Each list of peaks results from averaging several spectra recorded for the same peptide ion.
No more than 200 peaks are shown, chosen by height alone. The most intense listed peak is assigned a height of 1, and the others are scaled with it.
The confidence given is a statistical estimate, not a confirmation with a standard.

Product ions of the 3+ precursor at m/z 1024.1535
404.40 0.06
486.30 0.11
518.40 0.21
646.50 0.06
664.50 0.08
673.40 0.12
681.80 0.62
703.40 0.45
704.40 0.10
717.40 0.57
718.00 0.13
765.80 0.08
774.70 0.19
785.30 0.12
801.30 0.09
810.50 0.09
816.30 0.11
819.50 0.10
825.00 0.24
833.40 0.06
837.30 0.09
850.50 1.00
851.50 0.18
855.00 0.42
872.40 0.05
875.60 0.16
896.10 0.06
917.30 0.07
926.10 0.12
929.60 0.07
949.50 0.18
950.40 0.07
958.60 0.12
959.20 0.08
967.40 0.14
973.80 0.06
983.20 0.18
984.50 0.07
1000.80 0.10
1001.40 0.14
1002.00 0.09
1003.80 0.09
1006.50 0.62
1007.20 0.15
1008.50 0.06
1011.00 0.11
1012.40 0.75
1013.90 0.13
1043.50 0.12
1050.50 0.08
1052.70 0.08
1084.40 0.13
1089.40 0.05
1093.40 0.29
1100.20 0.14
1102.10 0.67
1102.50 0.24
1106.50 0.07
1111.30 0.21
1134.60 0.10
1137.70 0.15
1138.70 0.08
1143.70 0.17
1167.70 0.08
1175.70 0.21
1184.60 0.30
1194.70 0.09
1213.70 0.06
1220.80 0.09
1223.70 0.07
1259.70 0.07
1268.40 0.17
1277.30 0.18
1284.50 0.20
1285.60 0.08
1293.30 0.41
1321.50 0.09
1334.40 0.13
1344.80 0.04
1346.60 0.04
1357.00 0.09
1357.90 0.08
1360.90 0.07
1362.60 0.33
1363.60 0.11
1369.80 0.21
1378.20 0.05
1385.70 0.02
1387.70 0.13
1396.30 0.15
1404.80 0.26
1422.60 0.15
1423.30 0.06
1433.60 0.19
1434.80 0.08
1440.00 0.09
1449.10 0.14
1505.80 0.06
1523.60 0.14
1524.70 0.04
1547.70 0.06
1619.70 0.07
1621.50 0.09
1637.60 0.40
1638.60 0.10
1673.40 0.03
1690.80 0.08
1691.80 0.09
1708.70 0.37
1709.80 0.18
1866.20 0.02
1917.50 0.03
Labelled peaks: 404.40 [y4], 486.30 [b4], 518.40 [y5], 646.50 [y6], 681.80 [y13 2+], 703.40 [y7], 704.40 [y7 13C], 717.40 [y14 2+], 774.70 [y15 2+], 785.30 [b7], 810.50 [b15-H2O 2+], 819.50 [b15 2+], 825.00 [y16 2+], 833.40 [y8-NH3], 850.50 [y8], 851.50 [y8 13C], 855.00 [b16 2+], 872.40 [b8], 875.60 [y17 2+], 926.10 [y18 2+], 949.50 [y9], 950.40 [y9 13C], 958.60 [b18-H2O 2+], 967.40 [b18 2+], 983.20 [y19 2+], 1001.40 [b9-H2O], 1011.00 [b19 2+], 1050.50 [y10], 1089.40 [b10-NH3], 1100.20 [y21 2+], 1102.10 [b21-H2O 2+], 1106.50 [b10], 1111.30 [b21 2+], 1137.70 [y11], 1138.70 [y11 13C], 1143.70 [y22 2+], 1175.70 [b22-H2O 2+], 1184.60 [b22 2+], 1277.30 [b24 2+], 1293.30 [y25 2+], 1321.50 [b12], 1334.40 [b25 2+], 1357.00 [y26 2+], 1362.60 [y13], 1363.60 [y13 13C], 1369.80 [b26 2+], 1396.30 [b27-H2O 2+], 1422.60 [b13], 1433.60 [y14], 1449.10 [b28 2+], 1523.60 [b14], 1524.70 [b14 13C], 1547.70 [y15], 1619.70 [b15-H2O], 1637.60 [b15], 1638.60 [b15 13C], 1690.80 [b16-H2O], 1708.70 [b16], 1709.80 [b16 13C]
Interpretation: TQQQPTTSFSNTTTNAPQSTVFGQNAASR, 0.99
Modified residues: none; Formula: C127H200N40O49; Calculated monoisotopic mass: 3069.4388 Da; Residues the ladder does not order: T1-Q3, P5-T7, F9-S10, P17-Q18, A27-S28

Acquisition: The material is from Schizosaccharomyces pombe. Note that fragmentation was by CID. MS2 resolution: low (0.5 m/z tolerance).